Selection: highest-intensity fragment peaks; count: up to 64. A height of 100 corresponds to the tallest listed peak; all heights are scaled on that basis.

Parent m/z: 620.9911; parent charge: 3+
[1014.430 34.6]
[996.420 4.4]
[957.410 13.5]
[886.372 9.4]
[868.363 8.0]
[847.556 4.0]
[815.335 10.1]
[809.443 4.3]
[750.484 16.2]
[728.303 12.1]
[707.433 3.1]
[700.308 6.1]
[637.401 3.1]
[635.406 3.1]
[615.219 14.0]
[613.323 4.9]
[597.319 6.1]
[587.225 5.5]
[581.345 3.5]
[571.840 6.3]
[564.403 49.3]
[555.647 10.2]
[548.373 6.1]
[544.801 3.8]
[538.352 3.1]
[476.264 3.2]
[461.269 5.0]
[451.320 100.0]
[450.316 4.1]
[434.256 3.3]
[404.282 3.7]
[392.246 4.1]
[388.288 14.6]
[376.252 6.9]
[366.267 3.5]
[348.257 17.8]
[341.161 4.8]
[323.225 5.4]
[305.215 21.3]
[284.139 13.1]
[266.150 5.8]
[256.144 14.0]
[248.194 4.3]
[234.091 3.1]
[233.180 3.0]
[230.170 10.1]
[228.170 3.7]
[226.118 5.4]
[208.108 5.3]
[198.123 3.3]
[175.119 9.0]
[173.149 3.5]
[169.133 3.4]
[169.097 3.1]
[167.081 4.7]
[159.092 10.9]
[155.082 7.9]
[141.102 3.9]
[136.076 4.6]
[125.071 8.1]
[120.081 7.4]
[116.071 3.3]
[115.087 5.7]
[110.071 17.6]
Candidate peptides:
1. C[+57.0215]TTDHISAAGPWLK[+304.2071] 0.99
PTMs: carbamidomethylation on C1 and a TMTpro tag on K14; Elemental formula: C76[13C]7H130N20[15N]2O24S; Precursor mass error: -0.5 ppm; Bond coverage: 9 of 13; Protein: Aconitate hydratase, mitochondrial (Aco2, Q9ER34); Taxon: Rattus norvegicus; Observed mass: 1859.951 Da; Order not fixed by the main ion series: C1-H5
Annotation: imm(H) = 110.071 | GP internal = 155.082 | imm(W) = 159.092 | AGP internal = 226.118 | a2 = 234.091 | PW-CO internal = 256.144 | PW internal = 284.139 | cleaved tag = 305.215 | GPW internal = 341.161 | y1 = 451.320 | y2 = 564.403 | a5 = 587.225 | b5 = 615.219 | a6 = 700.308 | b6 = 728.303 | y3 = 750.484 | b7 = 815.335 | b8-H2O = 868.363 | b8 = 886.372 | b9 = 957.410 | b10-H2O = 996.420 | b10 = 1014.430

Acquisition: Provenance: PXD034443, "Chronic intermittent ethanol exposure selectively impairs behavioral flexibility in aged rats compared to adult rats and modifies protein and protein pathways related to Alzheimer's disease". Sampled organism(s): Rattus norvegicus. Experimental condition: material: hippocampus; time: aged (70 weeks old at start); extract: phosphopeptide enrichment; tmt mix: ethanol gavage and water gavage rats; fraction: 5. The protease used was trypsin. Note that the instrument was Q Exactive HF.